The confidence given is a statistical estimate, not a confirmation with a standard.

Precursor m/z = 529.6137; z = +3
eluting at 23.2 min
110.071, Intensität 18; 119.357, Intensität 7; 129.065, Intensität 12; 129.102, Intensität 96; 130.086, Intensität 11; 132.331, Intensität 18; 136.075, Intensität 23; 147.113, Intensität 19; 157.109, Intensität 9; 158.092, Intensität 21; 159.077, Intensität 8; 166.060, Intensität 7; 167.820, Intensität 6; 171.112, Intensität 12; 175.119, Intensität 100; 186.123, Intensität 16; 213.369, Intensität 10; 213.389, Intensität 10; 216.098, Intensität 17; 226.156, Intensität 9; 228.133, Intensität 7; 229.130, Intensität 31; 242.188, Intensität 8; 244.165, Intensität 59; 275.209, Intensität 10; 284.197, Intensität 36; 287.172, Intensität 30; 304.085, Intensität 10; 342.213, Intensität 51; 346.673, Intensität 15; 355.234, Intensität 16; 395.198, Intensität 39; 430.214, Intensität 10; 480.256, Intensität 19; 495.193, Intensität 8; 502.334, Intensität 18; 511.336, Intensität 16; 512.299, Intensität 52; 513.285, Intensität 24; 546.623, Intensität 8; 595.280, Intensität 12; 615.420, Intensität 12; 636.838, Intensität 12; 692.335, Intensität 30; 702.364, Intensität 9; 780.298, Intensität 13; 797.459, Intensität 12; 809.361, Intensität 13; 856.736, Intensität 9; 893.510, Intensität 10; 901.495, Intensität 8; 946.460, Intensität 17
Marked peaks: y1 +K 147.113; y2 +K 275.209; y4 +NI 502.334; y5 +L 615.420; y7 +DY 893.510; y10 2+ +HNQ 636.838; b2 +TN 216.098; b7 809.361; y1-H2O 129.102; y1-NH3 130.086; a3 287.172; Imm-H 110.071; Imm-Y 136.075
Candidate: TNVHNQDYLNIKK (very high)
Chemical formula: C69H111N21O22
Matched intensity: 27%
Bonds covered: 8 of 12
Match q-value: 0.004
Residues the ladder does not order: T1-N2, H4-Q6, N10-I11

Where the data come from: Taxon: Maribacter sp. MAR_2009_72. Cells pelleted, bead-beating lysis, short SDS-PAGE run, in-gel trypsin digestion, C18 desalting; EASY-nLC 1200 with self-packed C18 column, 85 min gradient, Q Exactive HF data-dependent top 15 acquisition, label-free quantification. Recorded for this sample: strain: MAR_2009_72 (DSM 29384); material: cells; medium: HaHa_100V with 0.3 g/L casamino acids; treatment: galactose; dose: 2 g/L; time: harvest at OD600 0.25. The peptides come from proteins digested with trypsin. Instrument: Q Exactive HF; fragmentation: HCD.